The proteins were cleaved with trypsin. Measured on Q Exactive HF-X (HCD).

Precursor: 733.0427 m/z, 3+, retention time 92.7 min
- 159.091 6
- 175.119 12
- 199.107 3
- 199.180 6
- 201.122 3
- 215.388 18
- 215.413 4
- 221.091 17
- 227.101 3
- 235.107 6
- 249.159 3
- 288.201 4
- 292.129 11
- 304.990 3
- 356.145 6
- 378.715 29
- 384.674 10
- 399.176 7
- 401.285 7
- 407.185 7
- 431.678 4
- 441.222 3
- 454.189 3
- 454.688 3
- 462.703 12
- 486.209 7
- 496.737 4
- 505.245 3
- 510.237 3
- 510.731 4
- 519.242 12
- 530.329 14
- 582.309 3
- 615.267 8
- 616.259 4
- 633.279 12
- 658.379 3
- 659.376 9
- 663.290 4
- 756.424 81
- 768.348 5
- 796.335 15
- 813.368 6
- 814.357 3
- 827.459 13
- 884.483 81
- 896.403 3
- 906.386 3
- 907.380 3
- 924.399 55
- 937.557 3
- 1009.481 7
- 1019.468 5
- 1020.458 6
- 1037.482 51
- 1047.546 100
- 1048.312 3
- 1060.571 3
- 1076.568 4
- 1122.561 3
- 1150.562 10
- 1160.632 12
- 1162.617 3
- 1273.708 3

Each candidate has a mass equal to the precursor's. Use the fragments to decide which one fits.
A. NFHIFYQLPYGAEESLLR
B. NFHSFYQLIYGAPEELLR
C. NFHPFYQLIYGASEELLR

Choose B, NFHSFYQLIYGAPEELLR.

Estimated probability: 0.99
Peak identities:
175.119  y1 +R
288.201  y2 +L
401.285  y3 +L
530.329  y4 +E
659.376  y5 +E
756.424  y6 +P
378.715  y6++
827.459  y7 +A
884.483  y8 +G
1047.546  y9 +Y
1160.632  y10 +I
1273.708  y11 +L
399.176  b3 +NFH
486.209  b4 +S
633.279  b5 +F
796.335  b6 +Y
924.399  b7 +Q
462.703  b7++
1037.482  b8 +L
519.242  b8++
1150.562  b9 +I
615.267  b5-H2O
616.259  b5-NH3
906.386  b7-H2O
907.380  b7-NH3
454.189  b7-NH3++
1019.468  b8-H2O
1020.458  b8-NH3
510.237  b8-H2O++
510.731  b8-NH3++
768.348  a6
896.403  a7
1009.481  a8
199.107  internal PE-CO
221.091  internal YG
227.101  internal PE
235.107  internal SF
292.129  internal YQ
356.145  internal PEE
582.309  internal PEELL
454.688  b7-NH3++ isotope